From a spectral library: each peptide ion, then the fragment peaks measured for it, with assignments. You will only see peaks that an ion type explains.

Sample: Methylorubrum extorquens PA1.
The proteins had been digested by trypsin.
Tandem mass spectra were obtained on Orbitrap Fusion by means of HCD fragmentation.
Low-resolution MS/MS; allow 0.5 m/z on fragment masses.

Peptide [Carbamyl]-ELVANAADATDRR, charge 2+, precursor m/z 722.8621
(175.16 0.33) y_1 | (286.19 0.53) b_2 |
(331.24 1.00) y_2 | (385.11 0.49) b_3 |
(623.45 0.30) b_6-H2O | (636.82 0.80) y_12 2+ |
(641.42 0.35) b_6 | (787.31 0.39) y_7-NH3
Reliability: 85%

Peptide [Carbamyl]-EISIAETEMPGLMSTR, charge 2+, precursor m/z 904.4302
(173.03 0.23) b_1 | (258.10 0.08) a_2 or y_2-H2O |
(259.15 0.13) y_2-NH3 | (286.01 0.20) b_2 |
(355.15 1.00) b_3-H2O | (356.08 0.21) b_3-H2O isotope |
(363.17 0.22) y_3 | (373.08 0.28) b_3 |
(374.25 0.06) b_3 isotope | (468.16 0.63) b_4-H2O |
(469.23 0.19) b_4-H2O isotope | (486.17 0.27) b_4 |
(494.20 0.17) y_4 | (557.37 0.23) b_5 |
(558.35 0.08) b_5 isotope | (664.33 0.10) y_6 |
(761.48 0.88) y_7 | (762.45 0.38) y_7 isotope |
(892.56 0.24) y_8 | (898.41 0.07) b_8-H2O |
(1021.60 0.12) y_9 | (1122.65 0.08) y_10 |
(1251.75 0.06) y_11 | (1322.67 0.08) y_12
Reliability: 90%